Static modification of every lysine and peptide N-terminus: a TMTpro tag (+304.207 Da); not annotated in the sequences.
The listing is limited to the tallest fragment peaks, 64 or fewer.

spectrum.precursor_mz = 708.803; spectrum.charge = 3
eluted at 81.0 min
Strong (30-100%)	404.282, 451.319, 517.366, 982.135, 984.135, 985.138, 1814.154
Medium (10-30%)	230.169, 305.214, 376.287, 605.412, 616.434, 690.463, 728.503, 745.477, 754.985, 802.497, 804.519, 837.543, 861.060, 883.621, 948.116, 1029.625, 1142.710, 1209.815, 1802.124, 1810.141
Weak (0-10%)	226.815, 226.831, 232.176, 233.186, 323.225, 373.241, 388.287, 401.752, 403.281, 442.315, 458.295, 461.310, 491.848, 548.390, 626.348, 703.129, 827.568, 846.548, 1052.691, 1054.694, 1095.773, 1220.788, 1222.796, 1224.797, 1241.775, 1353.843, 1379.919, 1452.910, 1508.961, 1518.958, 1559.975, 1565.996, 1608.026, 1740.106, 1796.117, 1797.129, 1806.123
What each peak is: 451.319 = y1, 883.621 = y2, 442.315 = y2++, 491.848 = y3++, 1095.773 = y4, 548.390 = y4++, 1209.815 = y5, 605.412 = y5++, 1379.919 = y7, 690.463 = y7++, 1508.961 = y8, 754.985 = y8++, 1608.026 = y9, 804.519 = y9++, 861.060 = y10++, 404.282 = b1, 517.366 = b2, 616.434 = b3, 745.477 = b4, 802.497 = b5, 1029.625 = b7, 1142.710 = b8, 1241.775 = b9, 837.543 = b10++, 376.287 = a1, 703.129 = precursor-NH3+++, 305.214 = cleaved tag
Peptide: VIVEGINLVKK (confidence 99%)
Monoisotopic mass: 2123.3863 Da
Cleavages seen: 10 of 10
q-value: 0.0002
Observed mass: 2123.387 Da

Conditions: Proteolysis was carried out with trypsin. Acquisition instrument: Orbitrap Fusion Lumos.